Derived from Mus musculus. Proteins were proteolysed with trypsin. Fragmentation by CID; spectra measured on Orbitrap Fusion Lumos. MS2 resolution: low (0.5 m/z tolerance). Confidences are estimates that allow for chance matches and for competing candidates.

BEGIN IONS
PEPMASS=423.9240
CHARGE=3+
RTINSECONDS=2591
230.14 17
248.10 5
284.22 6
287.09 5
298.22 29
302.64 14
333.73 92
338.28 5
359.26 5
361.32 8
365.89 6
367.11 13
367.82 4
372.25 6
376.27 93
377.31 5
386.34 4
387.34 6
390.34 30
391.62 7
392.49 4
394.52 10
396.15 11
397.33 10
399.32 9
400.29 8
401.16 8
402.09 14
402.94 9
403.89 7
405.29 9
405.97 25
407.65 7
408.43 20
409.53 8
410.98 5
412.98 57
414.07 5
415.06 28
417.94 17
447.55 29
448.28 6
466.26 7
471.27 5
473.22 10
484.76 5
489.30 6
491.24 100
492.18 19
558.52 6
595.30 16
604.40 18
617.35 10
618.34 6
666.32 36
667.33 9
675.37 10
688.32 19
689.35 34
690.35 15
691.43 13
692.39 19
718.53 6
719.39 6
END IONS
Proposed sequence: [TMT6plex]-HVEAIDK[TMT6plex] (confidence 98%)
Modifications: a TMT 6/10/11-plex tag on the N-terminus and a TMT 6/10/11-plex tag on K7
Precursor error: +0.6 ppm
Cleavages seen: 6 of 6
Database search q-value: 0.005
Protein's organism: Mus musculus
Observed mass: 1268.750 Da
Explained peaks: {"b3^2": 298.22, "y3^2": 302.64, "b4^2": 333.73, "y4^2": 338.28, "b1": 367.11, "y1": 376.27, "y1+i": 377.31, "b5^2": 390.34, "parent-18^3": 417.94, "b2": 466.26, "y2-18": 473.22, "y2": 491.24, "y2+i": 492.18, "b3": 595.30, "y3": 604.40, "b4": 666.32, "b4+i": 667.33, "y4": 675.37}